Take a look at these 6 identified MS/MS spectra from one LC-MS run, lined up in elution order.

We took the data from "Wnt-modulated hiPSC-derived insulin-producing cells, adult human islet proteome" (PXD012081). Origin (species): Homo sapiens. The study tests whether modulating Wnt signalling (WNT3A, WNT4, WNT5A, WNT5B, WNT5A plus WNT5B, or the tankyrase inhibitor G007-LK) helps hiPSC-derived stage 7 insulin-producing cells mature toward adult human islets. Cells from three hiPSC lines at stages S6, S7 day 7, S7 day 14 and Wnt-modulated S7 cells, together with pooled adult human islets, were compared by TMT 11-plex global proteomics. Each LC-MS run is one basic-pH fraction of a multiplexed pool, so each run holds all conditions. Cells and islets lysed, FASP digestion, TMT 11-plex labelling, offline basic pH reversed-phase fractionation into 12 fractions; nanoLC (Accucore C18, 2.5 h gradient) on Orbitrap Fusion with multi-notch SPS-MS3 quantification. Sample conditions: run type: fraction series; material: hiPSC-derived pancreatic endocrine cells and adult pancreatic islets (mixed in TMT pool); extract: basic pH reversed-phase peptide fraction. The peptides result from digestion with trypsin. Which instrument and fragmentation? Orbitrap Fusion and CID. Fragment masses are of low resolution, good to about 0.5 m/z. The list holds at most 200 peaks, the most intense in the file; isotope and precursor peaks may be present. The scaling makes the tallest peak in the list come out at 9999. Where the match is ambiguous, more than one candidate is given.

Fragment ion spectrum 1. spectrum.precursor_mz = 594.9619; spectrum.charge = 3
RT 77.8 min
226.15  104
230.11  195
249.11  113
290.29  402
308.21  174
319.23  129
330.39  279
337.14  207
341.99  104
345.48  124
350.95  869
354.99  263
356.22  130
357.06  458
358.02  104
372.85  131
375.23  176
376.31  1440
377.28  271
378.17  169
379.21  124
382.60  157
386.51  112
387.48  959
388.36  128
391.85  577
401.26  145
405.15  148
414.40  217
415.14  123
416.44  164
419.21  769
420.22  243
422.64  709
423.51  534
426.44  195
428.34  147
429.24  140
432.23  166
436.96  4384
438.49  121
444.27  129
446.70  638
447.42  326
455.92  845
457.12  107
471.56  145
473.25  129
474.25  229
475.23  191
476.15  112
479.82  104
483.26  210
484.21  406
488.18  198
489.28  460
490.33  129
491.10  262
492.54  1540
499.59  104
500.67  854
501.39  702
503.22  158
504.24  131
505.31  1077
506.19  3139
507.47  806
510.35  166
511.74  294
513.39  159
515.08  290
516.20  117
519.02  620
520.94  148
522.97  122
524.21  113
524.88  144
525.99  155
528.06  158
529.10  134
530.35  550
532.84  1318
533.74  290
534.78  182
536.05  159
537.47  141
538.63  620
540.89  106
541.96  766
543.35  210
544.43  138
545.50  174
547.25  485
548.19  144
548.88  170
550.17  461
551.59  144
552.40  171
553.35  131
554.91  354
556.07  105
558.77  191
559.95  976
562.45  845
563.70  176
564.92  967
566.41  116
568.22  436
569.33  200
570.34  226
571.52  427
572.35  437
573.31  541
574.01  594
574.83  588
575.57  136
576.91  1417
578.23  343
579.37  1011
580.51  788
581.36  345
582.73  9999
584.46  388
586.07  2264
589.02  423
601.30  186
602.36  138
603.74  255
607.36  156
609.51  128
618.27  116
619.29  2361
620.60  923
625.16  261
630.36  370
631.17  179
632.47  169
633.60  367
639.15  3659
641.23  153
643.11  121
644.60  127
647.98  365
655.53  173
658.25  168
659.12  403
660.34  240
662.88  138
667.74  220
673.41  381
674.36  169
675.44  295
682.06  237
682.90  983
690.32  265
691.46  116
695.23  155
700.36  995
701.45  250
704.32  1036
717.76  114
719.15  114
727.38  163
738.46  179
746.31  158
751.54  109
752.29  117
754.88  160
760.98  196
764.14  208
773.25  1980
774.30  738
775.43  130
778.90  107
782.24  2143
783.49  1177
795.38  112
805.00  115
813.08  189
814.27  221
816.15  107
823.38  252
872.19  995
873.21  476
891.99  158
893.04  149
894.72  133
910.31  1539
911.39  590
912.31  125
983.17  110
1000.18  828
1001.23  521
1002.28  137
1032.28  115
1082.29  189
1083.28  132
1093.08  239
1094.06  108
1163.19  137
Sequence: (tmt)-WNENVQYLSEDR with an M+1 precursor (confidence 0.98)
Monoisotopic mass: 1780.8583 Da; Intensity explained: 36%; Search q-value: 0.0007; Protein's organism: Homo sapiens; Precursor neutral mass: 1781.864 Da (M+1 peak); Order not shown by the fragments: W1-E3, S9-R12
Matched peaks: y4 506.19 | y5 619.29 | y6 782.24 | y7 910.31 | y7++ 455.92 | y8++ 505.31 | y9++ 562.45 | b4 773.25 | b5++ 436.96 | b6++ 500.67 | b7++ 582.73 | b8++ 639.15 | b4 isotope 774.30 | y7 isotope 911.39

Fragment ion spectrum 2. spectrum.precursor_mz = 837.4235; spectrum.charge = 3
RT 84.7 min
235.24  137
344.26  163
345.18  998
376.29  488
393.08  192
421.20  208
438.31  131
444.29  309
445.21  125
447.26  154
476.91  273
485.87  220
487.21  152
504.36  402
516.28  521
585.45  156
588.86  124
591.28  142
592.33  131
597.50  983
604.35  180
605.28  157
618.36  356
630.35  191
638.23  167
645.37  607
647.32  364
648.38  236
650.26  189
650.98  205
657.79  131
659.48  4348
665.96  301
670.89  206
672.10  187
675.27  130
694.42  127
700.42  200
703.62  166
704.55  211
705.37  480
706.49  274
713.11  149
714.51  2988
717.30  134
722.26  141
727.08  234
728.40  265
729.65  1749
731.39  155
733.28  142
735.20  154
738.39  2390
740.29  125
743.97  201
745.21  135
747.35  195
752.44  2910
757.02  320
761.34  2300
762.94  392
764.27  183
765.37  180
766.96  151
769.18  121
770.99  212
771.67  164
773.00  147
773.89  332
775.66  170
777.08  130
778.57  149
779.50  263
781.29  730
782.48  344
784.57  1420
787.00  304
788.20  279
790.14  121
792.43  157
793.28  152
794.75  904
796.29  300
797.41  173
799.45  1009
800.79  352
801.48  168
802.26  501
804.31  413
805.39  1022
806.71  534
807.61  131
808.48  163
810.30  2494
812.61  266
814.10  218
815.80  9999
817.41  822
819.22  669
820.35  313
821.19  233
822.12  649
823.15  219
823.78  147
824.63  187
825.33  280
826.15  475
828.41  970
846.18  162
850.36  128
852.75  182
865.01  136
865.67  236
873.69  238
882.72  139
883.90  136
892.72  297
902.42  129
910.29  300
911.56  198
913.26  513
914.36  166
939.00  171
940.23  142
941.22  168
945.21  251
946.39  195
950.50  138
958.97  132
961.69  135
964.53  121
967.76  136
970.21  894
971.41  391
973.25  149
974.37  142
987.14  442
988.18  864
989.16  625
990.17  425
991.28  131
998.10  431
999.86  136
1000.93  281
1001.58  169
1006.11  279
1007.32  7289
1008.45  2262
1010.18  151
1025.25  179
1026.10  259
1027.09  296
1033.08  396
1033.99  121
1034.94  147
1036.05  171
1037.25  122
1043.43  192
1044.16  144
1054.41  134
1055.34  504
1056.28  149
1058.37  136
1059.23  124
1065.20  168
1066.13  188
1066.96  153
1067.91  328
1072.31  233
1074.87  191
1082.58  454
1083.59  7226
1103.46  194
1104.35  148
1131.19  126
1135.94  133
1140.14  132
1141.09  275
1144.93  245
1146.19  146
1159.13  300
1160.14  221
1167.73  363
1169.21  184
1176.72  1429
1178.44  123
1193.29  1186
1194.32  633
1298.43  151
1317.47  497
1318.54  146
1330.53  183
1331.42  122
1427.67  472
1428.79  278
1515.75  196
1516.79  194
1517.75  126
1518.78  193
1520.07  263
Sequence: (tmt)-N(deam)GNPNGEGLPHWPEYNQK(tmt) (confidence 0.90); or (tmt)-NGN(deam)PNGEGLPHWPEYNQK(tmt) (confidence 0.05)
The doubt is over which residue is modified.
Monoisotopic mass: 2509.2392 Da; Intensity explained: 39%; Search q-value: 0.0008; Protein's organism: Homo sapiens; Precursor neutral mass: 2509.249 Da; Order not shown by the fragments: G2-N3, P4-N5, G6-E7, P10-H11, N16-Q17
Matched peaks for the leading candidate: y3 618.36 | y4 781.29 | y5 910.29 | y6 1007.32 | y7 1193.29 | y7++ 597.50 | y9 1427.67 | y9++ 714.51 | y10++ 770.99 | y11++ 799.45 | y15++ 998.10 | y17++ 1083.59 | b1 345.18 | b3 516.28 | b5 727.08 | b7 913.26 | b8 970.21 | b11 1317.47 | b11++ 659.48 | b12++ 752.44 | b13++ 800.79 | b17++ 1067.91 | y4 isotope 782.48 | b7 isotope 914.36 | y6 isotope 1008.45 | y7 isotope 1194.32 | b11 isotope 1318.54 | y9 isotope 1428.79

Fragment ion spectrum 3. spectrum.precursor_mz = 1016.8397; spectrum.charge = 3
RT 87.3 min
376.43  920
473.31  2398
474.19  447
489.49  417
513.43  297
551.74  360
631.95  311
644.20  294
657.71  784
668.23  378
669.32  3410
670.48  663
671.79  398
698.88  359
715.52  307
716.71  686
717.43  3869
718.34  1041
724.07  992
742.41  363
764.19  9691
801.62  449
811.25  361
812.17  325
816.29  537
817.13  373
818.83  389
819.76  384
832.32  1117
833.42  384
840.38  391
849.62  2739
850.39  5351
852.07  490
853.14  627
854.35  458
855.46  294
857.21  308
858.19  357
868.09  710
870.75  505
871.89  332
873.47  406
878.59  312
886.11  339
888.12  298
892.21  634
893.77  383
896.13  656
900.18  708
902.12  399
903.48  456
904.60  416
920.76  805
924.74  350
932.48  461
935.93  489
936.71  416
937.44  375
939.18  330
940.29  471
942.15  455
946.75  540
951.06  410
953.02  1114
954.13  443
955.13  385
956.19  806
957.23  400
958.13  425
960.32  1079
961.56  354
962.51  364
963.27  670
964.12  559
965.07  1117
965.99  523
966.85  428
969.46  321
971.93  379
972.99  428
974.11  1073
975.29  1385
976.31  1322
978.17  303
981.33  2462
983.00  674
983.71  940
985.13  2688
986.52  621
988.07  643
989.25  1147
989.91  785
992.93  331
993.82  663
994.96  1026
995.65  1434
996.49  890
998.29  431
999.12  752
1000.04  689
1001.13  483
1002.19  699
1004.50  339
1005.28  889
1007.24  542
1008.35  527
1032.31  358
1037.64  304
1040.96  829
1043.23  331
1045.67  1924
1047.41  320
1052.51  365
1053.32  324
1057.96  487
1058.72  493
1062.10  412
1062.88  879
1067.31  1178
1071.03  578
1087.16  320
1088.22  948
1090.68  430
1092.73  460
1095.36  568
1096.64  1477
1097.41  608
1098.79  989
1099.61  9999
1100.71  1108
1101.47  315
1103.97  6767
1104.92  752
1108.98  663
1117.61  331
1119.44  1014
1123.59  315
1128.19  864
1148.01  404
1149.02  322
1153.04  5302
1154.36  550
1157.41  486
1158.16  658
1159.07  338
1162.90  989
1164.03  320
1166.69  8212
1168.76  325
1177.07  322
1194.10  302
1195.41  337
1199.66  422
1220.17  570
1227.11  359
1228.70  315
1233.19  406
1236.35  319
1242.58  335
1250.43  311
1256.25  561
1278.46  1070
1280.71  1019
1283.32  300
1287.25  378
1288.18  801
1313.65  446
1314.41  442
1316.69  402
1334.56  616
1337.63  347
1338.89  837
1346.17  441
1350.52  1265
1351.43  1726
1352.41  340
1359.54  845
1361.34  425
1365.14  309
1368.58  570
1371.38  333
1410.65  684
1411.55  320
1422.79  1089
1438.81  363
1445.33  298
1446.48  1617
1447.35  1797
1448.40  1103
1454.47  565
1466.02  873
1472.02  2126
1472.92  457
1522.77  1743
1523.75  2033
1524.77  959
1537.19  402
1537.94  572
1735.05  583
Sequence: (tmt)-TYTESYIARPDGDC(cam)ASSLN(deam)GGNIK(tmt) (confidence 0.98)
Monoisotopic mass: 3047.4912 Da; Intensity explained: 25%; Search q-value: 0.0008; Protein's organism: Homo sapiens; Precursor neutral mass: 3047.497 Da; Order not shown by the fragments: T3-E4, S5-I7, A8-D11, G12-D13, C14-S17, G20-N22
Matched peaks: y1 376.43 | y5 717.43 | y6 832.32 | y7++ 473.31 | y13 1522.77 | y17++ 981.33 | y20++ 1162.90 | y22++ 1278.46 | y23++ 1359.54 | b11++ 764.19 | b13++ 850.39 | b19++ 1166.69 | b22++ 1280.71 | y9 or y19++ 1119.44 | y5 isotope 718.34 | y6 isotope 833.42 | y13 isotope 1523.75

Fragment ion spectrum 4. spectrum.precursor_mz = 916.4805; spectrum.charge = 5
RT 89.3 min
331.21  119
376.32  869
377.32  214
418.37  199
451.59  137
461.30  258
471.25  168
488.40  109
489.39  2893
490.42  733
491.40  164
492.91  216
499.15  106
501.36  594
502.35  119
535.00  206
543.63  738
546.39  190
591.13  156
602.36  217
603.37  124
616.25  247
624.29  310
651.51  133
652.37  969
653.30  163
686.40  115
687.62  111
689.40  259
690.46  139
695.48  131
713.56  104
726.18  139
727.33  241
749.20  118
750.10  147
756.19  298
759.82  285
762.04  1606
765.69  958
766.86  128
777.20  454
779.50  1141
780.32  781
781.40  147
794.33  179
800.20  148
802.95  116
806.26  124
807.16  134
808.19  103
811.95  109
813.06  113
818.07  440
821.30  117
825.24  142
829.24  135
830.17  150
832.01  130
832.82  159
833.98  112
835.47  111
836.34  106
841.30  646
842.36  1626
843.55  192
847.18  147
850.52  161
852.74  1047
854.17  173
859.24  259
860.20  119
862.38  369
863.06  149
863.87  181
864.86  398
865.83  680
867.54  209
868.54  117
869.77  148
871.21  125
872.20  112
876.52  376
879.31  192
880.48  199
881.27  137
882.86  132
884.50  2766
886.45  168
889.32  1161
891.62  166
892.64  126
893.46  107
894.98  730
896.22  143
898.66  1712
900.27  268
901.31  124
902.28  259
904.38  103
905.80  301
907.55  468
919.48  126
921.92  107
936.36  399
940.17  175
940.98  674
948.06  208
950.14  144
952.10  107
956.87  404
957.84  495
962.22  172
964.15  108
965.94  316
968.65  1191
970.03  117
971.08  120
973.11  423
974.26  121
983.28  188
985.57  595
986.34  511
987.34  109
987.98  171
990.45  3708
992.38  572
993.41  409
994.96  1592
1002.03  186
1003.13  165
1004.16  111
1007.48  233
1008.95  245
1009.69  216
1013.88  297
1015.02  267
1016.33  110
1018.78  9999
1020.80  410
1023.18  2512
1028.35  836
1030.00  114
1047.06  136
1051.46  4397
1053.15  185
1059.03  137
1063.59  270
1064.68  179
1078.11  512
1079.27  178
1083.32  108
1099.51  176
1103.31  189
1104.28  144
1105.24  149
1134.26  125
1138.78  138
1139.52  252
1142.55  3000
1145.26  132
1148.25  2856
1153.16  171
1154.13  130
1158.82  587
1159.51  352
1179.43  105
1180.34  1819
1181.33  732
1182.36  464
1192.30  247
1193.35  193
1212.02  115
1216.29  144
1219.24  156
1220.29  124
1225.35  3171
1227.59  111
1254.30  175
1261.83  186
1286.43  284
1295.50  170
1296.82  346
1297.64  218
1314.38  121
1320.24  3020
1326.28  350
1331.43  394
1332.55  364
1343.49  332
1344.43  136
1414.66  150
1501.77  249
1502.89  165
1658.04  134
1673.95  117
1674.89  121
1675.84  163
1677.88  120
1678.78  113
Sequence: (tmt)-GSSPQNTTTPK(tmt)PSVEGQQPAAAAAC(cam)EPVDHAQSESILK(tmt) with an M+2 precursor (confidence 0.95)
Monoisotopic mass: 4575.3484 Da; Intensity explained: 15%; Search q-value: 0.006; Protein's organism: Homo sapiens; Precursor neutral mass: 4577.366 Da (M+2 peak); Order not shown by the fragments: G1-S3, P4-K11, P12-Q18, P19-A21, A22-E34
Matched peaks: y1 376.32 | y2 489.39 | y3 602.36 | y4 689.40 | y17++ 1028.35 | y20+++ 765.69 | b3 461.30 | b11++ 779.50 | b18++ 1142.55 | b7-NH3 884.50 | y1 isotope 377.32 | y2 isotope 490.42 | y4 isotope 690.46

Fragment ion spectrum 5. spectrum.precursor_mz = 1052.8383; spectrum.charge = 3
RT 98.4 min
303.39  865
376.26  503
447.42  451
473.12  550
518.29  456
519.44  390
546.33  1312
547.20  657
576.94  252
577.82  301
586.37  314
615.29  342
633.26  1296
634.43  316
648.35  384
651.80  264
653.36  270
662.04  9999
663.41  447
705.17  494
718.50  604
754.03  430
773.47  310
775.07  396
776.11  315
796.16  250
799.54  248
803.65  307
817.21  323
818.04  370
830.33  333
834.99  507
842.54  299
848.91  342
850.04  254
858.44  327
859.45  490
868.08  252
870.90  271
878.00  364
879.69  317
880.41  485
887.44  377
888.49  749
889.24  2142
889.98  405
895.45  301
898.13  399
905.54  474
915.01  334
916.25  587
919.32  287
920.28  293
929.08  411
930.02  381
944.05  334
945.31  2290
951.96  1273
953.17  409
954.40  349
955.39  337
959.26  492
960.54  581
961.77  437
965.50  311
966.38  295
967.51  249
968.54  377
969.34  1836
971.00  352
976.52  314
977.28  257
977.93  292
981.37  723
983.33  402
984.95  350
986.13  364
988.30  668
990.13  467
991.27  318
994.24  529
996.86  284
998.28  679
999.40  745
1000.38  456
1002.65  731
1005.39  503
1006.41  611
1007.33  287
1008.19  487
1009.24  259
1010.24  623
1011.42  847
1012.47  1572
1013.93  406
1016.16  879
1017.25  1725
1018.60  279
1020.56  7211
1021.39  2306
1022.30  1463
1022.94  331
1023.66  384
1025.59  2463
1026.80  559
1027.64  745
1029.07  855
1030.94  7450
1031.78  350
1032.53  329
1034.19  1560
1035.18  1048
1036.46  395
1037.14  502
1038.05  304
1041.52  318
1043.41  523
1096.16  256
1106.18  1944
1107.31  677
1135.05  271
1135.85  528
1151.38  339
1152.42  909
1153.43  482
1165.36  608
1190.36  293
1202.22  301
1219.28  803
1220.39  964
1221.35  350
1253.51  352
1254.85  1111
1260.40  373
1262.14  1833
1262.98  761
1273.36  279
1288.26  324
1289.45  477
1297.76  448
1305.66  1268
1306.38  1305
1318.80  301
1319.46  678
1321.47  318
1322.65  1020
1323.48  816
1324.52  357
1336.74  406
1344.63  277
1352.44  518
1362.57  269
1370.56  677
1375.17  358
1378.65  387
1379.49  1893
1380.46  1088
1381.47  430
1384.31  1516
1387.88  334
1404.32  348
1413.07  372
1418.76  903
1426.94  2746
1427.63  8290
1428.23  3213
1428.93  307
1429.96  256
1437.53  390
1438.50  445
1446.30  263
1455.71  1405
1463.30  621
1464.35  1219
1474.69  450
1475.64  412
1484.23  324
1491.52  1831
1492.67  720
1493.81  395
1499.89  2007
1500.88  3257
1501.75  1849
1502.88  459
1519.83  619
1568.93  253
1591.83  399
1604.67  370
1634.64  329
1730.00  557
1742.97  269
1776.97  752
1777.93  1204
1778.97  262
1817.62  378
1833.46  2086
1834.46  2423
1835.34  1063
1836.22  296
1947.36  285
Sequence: (tmt)-C(cam)GVSPSC(cam)ELC(cam)PNQDGIFK(tmt)ETDAGR with an M+1 precursor (confidence 0.85); or (tmt)-C(cam)GVSPSC(cam)ELC(cam)PNQ(deam)DGIFK(tmt)ETDAGR (confidence 0.05); or (tmt)-C(cam)GVSPSC(cam)ELC(cam)PN(deam)QDGIFK(tmt)ETDAGR (confidence 0.05)
The 1 Da shift has two readings: isotope or deamidation.
Monoisotopic mass: 3154.4887 Da; Intensity explained: 29%; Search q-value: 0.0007; Protein's organism: Homo sapiens; Precursor neutral mass: 3155.493 Da (M+1 peak); Order not shown by the fragments: C1-V3, P5-S6, C7-E8, P11-Q13, G15-I16, E19-D21, A22-G23
Matched peaks for the leading candidate: y7 1005.39 | y8 1152.42 | y10 1322.65 | y10++ 662.04 | y11 1437.53 | y14++ 889.24 | y15++ 969.34 | y16++ 1025.59 | y20++ 1262.14 | y21++ 1305.66 | b6 817.21 | b8 1106.18 | b9 1219.28 | b10 1379.49 | b14 1833.46 | b18++ 1254.85 | b21++ 1427.63 | b23++ 1491.52 | b4 or y9++ 633.26 | b8 isotope 1107.31 | y8 isotope 1153.43 | y10 isotope 1323.48 | b10 isotope 1380.46 | b14 isotope 1834.46

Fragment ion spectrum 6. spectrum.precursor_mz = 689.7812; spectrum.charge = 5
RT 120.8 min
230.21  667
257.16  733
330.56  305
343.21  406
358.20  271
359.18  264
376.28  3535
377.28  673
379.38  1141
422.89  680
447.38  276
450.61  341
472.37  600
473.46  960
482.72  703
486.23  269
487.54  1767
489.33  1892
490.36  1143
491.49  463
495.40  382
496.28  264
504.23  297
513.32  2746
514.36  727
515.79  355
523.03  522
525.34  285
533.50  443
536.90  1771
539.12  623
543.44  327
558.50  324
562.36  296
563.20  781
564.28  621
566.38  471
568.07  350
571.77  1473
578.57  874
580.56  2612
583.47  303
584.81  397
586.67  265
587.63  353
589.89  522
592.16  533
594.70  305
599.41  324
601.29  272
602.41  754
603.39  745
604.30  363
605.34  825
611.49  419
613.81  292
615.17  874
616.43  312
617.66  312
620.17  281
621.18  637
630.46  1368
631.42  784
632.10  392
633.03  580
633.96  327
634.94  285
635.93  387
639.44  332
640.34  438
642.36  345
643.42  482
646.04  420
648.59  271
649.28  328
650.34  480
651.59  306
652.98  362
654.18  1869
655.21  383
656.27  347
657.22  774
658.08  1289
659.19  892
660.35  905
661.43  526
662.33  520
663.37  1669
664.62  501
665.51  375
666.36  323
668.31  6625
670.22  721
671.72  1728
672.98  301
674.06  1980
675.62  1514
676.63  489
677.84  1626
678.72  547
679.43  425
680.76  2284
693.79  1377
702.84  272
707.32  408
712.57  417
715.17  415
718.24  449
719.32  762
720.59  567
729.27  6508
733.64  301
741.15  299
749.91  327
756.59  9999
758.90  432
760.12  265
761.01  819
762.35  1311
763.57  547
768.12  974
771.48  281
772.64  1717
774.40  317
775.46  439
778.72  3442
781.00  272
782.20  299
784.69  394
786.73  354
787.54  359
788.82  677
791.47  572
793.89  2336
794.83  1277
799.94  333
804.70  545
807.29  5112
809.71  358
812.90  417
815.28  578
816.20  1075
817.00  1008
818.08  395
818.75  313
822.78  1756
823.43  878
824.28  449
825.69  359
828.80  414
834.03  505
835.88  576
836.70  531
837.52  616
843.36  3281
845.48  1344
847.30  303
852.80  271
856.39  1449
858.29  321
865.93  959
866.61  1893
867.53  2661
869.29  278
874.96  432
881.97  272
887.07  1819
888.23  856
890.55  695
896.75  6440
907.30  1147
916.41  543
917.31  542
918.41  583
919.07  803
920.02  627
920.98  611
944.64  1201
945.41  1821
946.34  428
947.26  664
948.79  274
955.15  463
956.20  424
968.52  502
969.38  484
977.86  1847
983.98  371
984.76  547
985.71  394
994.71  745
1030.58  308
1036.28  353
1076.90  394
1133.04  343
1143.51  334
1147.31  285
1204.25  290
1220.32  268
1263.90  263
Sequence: (tmt)-QK(tmt)EEVSPEAVGVTSQRPVFC(cam)PFHK(tmt) with an M+1 precursor (confidence 0.98)
Monoisotopic mass: 3442.8640 Da; Intensity explained: 21%; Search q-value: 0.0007; Protein's organism: Homo sapiens; Precursor neutral mass: 3443.870 Da (M+1 peak); Order not shown by the fragments: Q1-E4, P7-V10, S14-F19
Matched peaks: y1 376.28 | y2 513.32 | y3 660.35 | y4++ 379.38 | y12+++ 578.57 | b4++ 487.54 | b5++ 536.90 | b6++ 580.56 | b10++ 778.72 | b11++ 807.29 | b12++ 856.39 | b13++ 907.30 | b19+++ 843.36 | b20+++ 896.75 | y1 isotope 377.28 | y2 isotope 514.36